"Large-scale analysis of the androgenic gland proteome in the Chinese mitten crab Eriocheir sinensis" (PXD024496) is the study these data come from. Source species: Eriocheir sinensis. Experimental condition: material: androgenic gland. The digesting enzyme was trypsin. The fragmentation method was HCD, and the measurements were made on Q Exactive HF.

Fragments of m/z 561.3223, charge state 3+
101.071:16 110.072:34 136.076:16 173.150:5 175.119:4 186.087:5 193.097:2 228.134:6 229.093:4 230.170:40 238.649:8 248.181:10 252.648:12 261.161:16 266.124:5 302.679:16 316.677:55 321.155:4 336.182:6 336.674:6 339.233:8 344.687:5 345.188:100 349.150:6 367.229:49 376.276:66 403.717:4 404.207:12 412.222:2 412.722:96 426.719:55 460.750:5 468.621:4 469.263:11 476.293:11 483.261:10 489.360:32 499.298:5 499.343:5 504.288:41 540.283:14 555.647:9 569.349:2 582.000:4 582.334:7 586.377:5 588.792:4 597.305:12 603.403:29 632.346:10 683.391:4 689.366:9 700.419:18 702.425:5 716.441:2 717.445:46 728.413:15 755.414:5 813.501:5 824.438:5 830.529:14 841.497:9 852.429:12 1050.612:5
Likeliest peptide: [TMT6plex]-HHQGYINNLK[TMT6plex], near certain
Calculated monoisotopic mass: 1680.9466 Da
Mass error: -0.9 ppm
Explained intensity: 75%
Backbone bonds with an ion: 9 of 9
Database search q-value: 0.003
Neutral mass: 1680.945 Da
What each peak is: 345.19 b4²⁺, 376.28 y1, 316.68 b3²⁺, 426.72 b5²⁺, 367.23 b1, 717.45 y4, 504.29 b2, 230.17 cleaved tag, 110.07 Imm-H, 489.36 y2, 603.40 y3, 700.42 y4-NH3, 136.08 Imm-Y, 101.07 Imm-Q, 830.53 y5, 540.28 b7²⁺, 597.31 b8²⁺, 252.65 b2²⁺, 852.43 b5, 476.29 a2, 483.26 b6²⁺, 632.35 b3, 689.37 b4, 555.65 p-NH3³⁺, 339.23 a1, 336.67 b4-NH3²⁺, 336.18 b4-H2O²⁺, 228.13 int IN, 349.15 int QGY, 824.44 a5, 1050.61 y7, 586.38 y3-NH3, 266.12 int HQ, 186.09 int QG, 813.50 y5-NH3, 588.79 b8-NH3²⁺, 229.09 int NN